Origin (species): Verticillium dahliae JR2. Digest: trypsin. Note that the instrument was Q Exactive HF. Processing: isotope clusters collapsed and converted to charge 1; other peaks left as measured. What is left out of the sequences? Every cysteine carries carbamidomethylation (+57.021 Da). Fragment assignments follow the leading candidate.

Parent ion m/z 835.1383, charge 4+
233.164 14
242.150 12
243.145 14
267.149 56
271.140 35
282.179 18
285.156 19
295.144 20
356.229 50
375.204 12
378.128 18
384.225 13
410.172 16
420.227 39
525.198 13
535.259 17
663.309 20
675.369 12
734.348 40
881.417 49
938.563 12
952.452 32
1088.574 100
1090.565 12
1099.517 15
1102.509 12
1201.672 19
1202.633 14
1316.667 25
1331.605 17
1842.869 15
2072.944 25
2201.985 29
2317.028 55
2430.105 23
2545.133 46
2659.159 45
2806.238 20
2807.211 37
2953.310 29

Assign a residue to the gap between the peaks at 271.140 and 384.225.
The interval measures 113.085 and matches leucine or isoleucine (L/I), residue mass 113.084.

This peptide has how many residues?
It has 29 residues.

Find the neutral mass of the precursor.
3336.524 Da, found by subtracting 1.00728 from the m/z and multiplying the difference by 4.

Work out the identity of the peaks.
[(420.23, "y3 +CLK"), (535.26, "y4 +D"), (663.31, "y5 +Q"), (734.35, "y6 +A"), (881.42, "y7 +F"), (952.45, "y8 +A"), (1099.52, "y9 +F"), (1842.87, "y15"), (2072.94, "y17 +TE"), (2201.99, "y18 +E"), (2317.03, "y19 +D"), (2430.11, "y20 +L"), (2545.13, "y21 +D"), (2807.21, "y23 +FD"), (271.14, "b4"), (384.23, "b5 +I"), (243.15, "a4"), (356.23, "a5"), (267.15, "int. FF-CO"), (295.14, "int. FF"), (375.20, "int. GGIF"), (378.13, "int. FDD"), (410.17, "int. FFD"), (525.20, "int. FFDD")]

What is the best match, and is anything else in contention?
1) GVGGIFFDDLDETEKDRENTFAFAQDCLK (confident)

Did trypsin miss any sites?
2, after K15 and R17.

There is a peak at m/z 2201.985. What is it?
The identity of the m/z 2201.985 peak is y18: the last 18 residues (ETEKDRENTFAFAQDCLK), charge 1+.

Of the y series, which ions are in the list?
y3, y4, y5, y6, y7, y8, y9, y15, y17, y18, y19, y20, y21 and y23.

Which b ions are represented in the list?
b4 and b5.